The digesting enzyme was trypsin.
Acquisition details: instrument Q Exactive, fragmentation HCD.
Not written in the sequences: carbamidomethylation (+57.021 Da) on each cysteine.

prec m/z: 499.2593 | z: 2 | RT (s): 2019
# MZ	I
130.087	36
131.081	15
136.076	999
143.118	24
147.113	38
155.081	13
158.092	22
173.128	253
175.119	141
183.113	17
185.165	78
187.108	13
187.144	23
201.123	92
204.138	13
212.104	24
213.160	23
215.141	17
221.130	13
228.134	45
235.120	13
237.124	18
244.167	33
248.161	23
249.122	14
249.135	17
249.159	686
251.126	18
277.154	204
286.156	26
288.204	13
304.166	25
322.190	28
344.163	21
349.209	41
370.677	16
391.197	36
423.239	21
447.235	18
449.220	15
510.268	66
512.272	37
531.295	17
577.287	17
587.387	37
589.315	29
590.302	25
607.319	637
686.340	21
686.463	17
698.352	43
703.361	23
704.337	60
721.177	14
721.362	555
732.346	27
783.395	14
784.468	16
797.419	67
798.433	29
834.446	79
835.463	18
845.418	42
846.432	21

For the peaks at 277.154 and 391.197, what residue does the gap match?
Subtraction gives 114.043, which matches the residue mass of asparagine (N) (114.043).

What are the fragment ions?
* 175.119 = y1 +R
* 322.190 = y2 +F
* 423.239 = y3 +T
* 510.268 = y4 +S
* 607.319 = y5 +P
* 304.166 = y5++
* 721.362 = y6 +N
* 834.446 = y7 +L
* 277.154 = b2 +YL
* 391.197 = b3 +N
* 158.092 = y1-NH3
* 589.315 = y5-H2O
* 703.361 = y6-H2O
* 704.337 = y6-NH3
* 249.159 = a2
* 212.104 = int NP
* 221.130 = int TF-CO
* 228.134 = int LN
* 249.122 = int TF
* 136.076 = Imm-Y

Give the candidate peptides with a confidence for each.
#1 YLNPSTFR | 0.99

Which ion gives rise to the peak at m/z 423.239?
At m/z 423.239 the ion is y3, which denotes the last 3 residues (TFR), charge 1+.